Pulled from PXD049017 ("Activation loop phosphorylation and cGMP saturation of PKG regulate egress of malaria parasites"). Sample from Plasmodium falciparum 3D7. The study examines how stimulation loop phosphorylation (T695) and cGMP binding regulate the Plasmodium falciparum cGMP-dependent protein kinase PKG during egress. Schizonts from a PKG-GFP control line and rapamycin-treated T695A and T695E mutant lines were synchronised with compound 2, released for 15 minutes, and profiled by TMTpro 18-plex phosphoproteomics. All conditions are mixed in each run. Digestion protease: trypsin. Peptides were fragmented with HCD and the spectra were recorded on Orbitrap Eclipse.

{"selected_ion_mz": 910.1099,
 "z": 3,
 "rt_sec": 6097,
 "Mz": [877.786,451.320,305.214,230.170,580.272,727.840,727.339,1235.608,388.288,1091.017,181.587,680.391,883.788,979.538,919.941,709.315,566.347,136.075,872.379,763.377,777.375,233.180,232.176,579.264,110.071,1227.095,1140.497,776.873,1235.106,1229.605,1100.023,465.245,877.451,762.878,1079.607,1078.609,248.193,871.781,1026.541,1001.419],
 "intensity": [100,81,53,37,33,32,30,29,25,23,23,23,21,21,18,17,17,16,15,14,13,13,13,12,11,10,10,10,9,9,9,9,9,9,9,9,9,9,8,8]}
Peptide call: (+304.21)-C(+57.02)DEYERINS(+79.97)VVGEINDK(+304.21) 99%
Calculated mass: 2727.3072 Da
Error: +0.2 ppm
Share of listed intensity explained: 52%
Bonds covered: 11 of 16
From protein: Uncharacterized protein (PF3D7_0922800, C0H552)
Location: 2316-2332
Neutral mass: 2727.308 Da
Order taken from the database: I7-V10, G12-I14
Peak assignments: y1 (451.320); y2 (566.347); y3 (680.391); y6 (979.538); y7 (1078.609); b1 (465.245); b2 (580.272); b3 (709.315); b4 (872.379); b5 (1001.419); b6 2+ (579.264); b6-NH3 (1140.497); b9-H3PO4 2+ (727.339); b10-H3PO4 2+ (776.873); precursor-H3PO4 3+ (877.451); immonium Y (136.075); cleaved tag (305.214); b9-H3PO4 2+ M+1 (727.840); b10-H3PO4 2+ M+1 (777.375); y7 M+1 (1079.607)